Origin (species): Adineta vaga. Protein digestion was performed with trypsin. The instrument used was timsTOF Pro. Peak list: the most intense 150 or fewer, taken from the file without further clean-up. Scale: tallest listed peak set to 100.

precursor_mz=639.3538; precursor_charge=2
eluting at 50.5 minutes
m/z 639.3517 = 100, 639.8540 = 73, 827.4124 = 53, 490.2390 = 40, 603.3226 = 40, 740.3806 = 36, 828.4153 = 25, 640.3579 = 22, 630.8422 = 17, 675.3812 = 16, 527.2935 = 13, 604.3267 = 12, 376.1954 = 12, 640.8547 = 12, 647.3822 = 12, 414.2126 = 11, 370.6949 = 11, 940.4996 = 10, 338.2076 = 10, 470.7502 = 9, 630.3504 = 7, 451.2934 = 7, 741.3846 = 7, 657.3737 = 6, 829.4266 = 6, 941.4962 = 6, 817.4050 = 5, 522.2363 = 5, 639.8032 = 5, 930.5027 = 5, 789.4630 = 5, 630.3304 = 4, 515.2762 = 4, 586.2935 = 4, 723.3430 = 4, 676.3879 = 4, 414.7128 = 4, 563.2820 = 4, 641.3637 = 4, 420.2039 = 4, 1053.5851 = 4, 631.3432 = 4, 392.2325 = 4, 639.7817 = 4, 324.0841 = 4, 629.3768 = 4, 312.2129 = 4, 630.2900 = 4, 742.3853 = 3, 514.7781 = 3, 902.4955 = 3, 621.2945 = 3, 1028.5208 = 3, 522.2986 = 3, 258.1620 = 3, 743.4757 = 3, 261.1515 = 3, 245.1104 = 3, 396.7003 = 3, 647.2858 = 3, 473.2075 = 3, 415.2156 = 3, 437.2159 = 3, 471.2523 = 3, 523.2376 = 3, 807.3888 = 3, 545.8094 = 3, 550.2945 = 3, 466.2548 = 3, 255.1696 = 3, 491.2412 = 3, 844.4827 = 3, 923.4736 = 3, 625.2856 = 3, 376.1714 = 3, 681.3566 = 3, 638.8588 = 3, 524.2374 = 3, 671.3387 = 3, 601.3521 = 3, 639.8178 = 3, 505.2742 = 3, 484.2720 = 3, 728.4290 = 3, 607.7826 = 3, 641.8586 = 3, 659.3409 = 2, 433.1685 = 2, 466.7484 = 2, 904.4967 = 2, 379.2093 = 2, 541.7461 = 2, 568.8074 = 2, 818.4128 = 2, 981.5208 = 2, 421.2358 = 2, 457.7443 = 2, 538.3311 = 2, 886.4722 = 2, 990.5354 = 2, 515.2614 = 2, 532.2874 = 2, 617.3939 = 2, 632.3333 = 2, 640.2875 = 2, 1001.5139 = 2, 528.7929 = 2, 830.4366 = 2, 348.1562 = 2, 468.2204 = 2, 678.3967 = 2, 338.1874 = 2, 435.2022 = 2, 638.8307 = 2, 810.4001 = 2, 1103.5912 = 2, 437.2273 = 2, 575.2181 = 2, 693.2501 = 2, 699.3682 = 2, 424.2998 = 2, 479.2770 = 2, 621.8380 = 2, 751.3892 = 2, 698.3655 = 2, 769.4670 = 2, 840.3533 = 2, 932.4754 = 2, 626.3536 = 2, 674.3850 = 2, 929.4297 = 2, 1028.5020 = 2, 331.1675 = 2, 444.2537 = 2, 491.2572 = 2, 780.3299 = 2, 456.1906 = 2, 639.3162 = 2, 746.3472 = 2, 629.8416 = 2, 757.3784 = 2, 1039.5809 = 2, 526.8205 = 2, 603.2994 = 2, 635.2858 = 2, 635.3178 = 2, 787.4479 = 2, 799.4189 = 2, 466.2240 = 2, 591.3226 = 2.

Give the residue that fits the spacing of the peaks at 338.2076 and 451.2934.
The peaks are 113.0858 apart, matching leucine or isoleucine (L/I) with residue mass 113.0841.

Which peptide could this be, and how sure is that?
(pyro)-QILLSHLNSNR 99%

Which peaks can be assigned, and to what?
338.21,b3
370.69,y6²⁺
376.20,y3
414.21,y7²⁺
414.71,y7²⁺ iso1
415.22,y7²⁺ iso2
451.29,b4
470.75,y8²⁺
471.25,y8²⁺ iso1
473.21,y4-NH3
490.24,y4
491.24,y4 iso1
527.29,y9²⁺
538.33,b5
586.29,y5-NH3
603.32,y5
604.33,y5 iso1
630.35,prec-H2O²⁺
630.84,prec-NH3²⁺
631.34,prec-NH3²⁺ iso1
639.35,prec²⁺
657.37,b6-H2O
675.38,b6
676.39,b6 iso1
740.38,y6
741.38,y6 iso1
742.39,y6 iso2
810.40,y7-NH3
827.41,y7
828.42,y7 iso1
923.47,y8-NH3
940.50,y8
941.50,y8 iso1
1053.59,y9
1103.59,b10

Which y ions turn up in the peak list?
y3, y4, y5, y6, y7, y8 and y9.

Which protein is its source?
TATA-binding protein interacting (TIP20) domain-containing protein (JYZ213_LOCUS17733, A0A818HS86, Adineta steineri), residues 184 to 194 (other genes whose proteins hold it: 5).